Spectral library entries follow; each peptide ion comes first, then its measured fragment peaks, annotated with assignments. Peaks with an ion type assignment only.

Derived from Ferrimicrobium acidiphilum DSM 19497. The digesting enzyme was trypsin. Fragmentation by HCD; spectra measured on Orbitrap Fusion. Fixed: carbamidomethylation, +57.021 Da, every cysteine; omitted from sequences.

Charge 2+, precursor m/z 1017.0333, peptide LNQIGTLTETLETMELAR
175.12 = 3 y1
214.15 = 4 internal-QI-CO
228.13 = 12 b2
242.15 = 3 internal-QI
243.11 = 7 internal-NQ
246.15 = 2 y2
328.20 = 3 a3
339.17 = 6 b3-NH3
356.19 = 47 b3
359.24 = 6 y3
413.21 = 3 internal-NQIG
441.28 = 4 a4
469.28 = 7 b4
488.28 = 4 y4
609.34 = 3 b6-H2O
619.32 = 6 y5
627.35 = 4 b6
720.37 = 13 y6
722.41 = 4 b7-H2O
723.41 = 4 b7-NH3
740.44 = 2 b7
849.41 = 16 y7
894.47 = 6 y16-H2O(2+)
903.47 = 2 y16(2+)
952.50 = 2 b9-H2O
962.50 = 11 y8
1008.03 = 3 prec-H2O(2+)
1008.52 = 4 prec-NH3(2+)
1063.55 = 25 y9
1174.58 = 4 y10-H2O
1192.59 = 27 y10
1275.63 = 4 y11-H2O
1293.64 = 71 y11
1406.72 = 33 y12
1507.77 = 21 y13
1546.78 = 14 y14-H2O
1564.79 = 100 y14
1659.86 = 3 y15-H2O
1660.86 = 4 y15-NH3
1677.87 = 26 y15
1788.90 = 2 y16-NH3
Posterior probability: 0.99

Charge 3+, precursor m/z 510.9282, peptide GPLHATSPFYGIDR
136.08 = 35 Y immonium
175.12 = 10 y1
211.14 = 1 internal-PL
217.13 = 7 internal-PF-CO
221.09 = 2 internal-YG
245.13 = 4 internal-PF
273.12 = 3 y2-NH3
290.15 = 5 y2
312.16 = 10 y5(2+)
372.20 = 16 b8-H2O(2+)
381.20 = 20 b8(2+)
403.23 = 10 y3
405.22 = 3 b4
425.21 = 2 y7-H2O(2+)
434.22 = 11 y7(2+)
443.23 = 2 y4-NH3
445.73 = 3 b9-H2O(2+)
454.74 = 5 b9(2+)
460.25 = 87 y4
476.26 = 4 b5
536.27 = 2 b10(2+)
559.30 = 2 b6-H2O
577.31 = 5 b6
606.29 = 3 y5-NH3
623.31 = 100 y5
636.35 = 3 a7
646.33 = 15 b7-H2O
664.34 = 28 b7
770.38 = 21 y6
867.43 = 5 y7
880.47 = 4 a9
890.45 = 5 b9-H2O
908.46 = 36 b9
Posterior probability: 0.99

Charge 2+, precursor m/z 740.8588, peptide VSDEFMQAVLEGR
159.11 = 7 a2
187.11 = 10 b2
232.14 = 21 y2
245.08 = 9 internal-DE
284.13 = 11 b3-H2O
332.11 = 11 internal-SDE
361.18 = 18 y3
431.18 = 12 b4
474.27 = 34 y4
479.18 = 10 internal-SDEF
573.34 = 29 y5
644.37 = 50 y6
755.41 = 8 y7-NH3
772.43 = 73 y7
886.45 = 9 y8-NH3
903.47 = 100 y8
1050.54 = 64 y9
1179.59 = 28 y10
1294.61 = 28 y11
1381.64 = 27 y12
Posterior probability: 0.99

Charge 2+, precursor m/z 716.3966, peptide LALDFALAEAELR
157.13 = 17 a2
185.13 = 27 b2
447.23 = 19 internal-ALDF
532.31 = 25 a5
560.31 = 13 b5
617.33 = 28 y5
631.35 = 22 b6
688.37 = 98 y6
801.45 = 100 y7
872.49 = 79 y8
1019.56 = 57 y9
1134.58 = 61 y10
1247.66 = 28 y11
Posterior probability: 0.99

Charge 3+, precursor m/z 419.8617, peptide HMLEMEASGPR
175.12 = 19 y1
269.11 = 49 b2
364.18 = 25 b3-H2O
382.19 = 35 b3
416.23 = 94 y4
487.26 = 100 y5
511.24 = 98 b4
598.29 = 30 y6-H2O
616.30 = 43 y6
642.28 = 33 b5
771.31 = 42 b6
Posterior probability: 0.99